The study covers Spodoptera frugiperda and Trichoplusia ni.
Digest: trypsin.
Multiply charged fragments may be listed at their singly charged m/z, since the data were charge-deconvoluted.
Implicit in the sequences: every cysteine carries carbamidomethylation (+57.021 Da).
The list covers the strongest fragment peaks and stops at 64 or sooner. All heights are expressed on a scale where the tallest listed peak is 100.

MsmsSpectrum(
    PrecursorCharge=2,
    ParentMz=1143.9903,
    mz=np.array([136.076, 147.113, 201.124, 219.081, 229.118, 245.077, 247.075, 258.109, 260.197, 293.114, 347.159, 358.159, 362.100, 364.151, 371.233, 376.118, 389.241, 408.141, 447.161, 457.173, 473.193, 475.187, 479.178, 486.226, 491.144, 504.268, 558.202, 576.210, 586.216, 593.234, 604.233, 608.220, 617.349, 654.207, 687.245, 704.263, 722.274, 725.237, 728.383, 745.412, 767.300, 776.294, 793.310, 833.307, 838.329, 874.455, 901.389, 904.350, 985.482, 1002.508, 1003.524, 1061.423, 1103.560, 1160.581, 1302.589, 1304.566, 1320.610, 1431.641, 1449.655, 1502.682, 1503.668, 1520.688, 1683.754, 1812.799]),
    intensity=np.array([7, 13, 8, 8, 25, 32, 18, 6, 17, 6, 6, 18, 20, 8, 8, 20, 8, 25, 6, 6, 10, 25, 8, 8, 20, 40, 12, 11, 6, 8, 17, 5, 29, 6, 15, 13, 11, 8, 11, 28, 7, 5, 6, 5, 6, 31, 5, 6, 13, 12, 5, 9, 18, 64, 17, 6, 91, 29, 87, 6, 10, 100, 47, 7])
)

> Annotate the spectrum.
y1 +K (147.113), y2 +I (260.197), y3 +E (389.241), y4 +D (504.268), y5 +I (617.349), y6 +Q (745.412), y7 +E (874.455), y8 +Q (1002.508), y9 +T (1103.560), y10 +G (1160.581), y11 +C (1320.610), y12 +E (1449.655), y13 +A (1520.688), y14 +Y (1683.754), y15 +E (1812.799), b2 +LD (229.118), b4 +MD (475.187), b5 +E (604.233), b6 +Y (767.300), b7 +A (838.329), y3-H2O (371.233), y6-NH3 (728.383), y8-NH3 (985.482), y12-H2O (1431.641), y13-H2O (1502.682), y13-NH3 (1503.668), b4-H2O (457.173), b5-H2O (586.216), a2 (201.124), internal DM-CO (219.081), internal DE (245.077), internal DM (247.075), internal QE (258.109), internal EY (293.114), internal IDE (358.159), internal DMD (362.100), internal EYA (364.151), internal MDE (376.118), internal DEY (408.141), internal DEYA (479.178), internal DMDE (491.144), immonium Y (136.076)

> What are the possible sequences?
LDMDEYAECGTQEQIDEIK - very strong

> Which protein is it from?
Hypoxia up-regulated protein 1 (LOC113508064, A0A7E5X2D5, Trichoplusia ni), residues 686 to 704; it is shared, with other genes numbering 1.

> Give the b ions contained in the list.
b2, b4, b5, b6 and b7.

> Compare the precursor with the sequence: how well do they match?
The deviation from the calculated m/z of 1143.9907 is -0.3 ppm.